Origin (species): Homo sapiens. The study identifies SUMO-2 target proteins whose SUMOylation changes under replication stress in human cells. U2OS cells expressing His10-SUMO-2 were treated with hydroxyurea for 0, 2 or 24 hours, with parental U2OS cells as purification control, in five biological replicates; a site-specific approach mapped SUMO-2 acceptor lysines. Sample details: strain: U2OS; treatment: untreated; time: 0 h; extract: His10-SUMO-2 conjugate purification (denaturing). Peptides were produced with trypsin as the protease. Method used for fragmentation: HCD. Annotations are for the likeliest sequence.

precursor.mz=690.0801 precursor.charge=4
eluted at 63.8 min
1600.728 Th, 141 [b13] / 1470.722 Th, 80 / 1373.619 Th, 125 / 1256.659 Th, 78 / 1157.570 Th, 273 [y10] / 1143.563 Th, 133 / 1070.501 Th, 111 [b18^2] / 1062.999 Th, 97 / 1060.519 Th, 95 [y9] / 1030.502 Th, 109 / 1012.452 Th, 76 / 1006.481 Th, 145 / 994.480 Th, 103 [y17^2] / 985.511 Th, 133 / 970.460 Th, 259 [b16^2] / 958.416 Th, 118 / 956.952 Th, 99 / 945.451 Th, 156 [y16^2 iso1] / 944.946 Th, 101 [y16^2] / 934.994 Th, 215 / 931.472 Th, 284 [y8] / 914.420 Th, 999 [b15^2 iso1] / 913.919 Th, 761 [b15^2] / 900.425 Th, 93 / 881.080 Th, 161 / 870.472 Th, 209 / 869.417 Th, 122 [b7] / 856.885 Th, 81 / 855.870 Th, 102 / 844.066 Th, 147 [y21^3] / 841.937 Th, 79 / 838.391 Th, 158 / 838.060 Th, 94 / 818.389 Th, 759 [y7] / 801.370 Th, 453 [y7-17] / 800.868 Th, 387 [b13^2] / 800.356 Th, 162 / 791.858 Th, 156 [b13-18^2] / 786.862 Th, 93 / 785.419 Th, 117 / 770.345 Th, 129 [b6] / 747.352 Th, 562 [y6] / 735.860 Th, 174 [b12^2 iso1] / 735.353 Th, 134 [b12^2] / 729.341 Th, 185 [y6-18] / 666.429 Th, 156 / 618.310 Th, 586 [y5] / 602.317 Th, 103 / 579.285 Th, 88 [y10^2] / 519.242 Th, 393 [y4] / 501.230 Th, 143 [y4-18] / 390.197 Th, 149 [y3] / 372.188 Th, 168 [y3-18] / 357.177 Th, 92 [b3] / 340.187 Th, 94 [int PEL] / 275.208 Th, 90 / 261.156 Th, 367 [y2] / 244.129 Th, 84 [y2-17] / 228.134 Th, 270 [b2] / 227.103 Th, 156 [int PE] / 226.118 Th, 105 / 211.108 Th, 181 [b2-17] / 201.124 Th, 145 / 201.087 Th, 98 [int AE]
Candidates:
- VQEFEHVNGRWSMPELAEVEENK 99%
Mass error: +1.8 ppm
Share of listed intensity explained: 74%
Protein: Chromodomain-helicase-DNA-binding protein 4 (CHD4, Q14839)
Protein positions: 1506-1528
Organism: Homo sapiens
Measured neutral mass: 2756.291 Da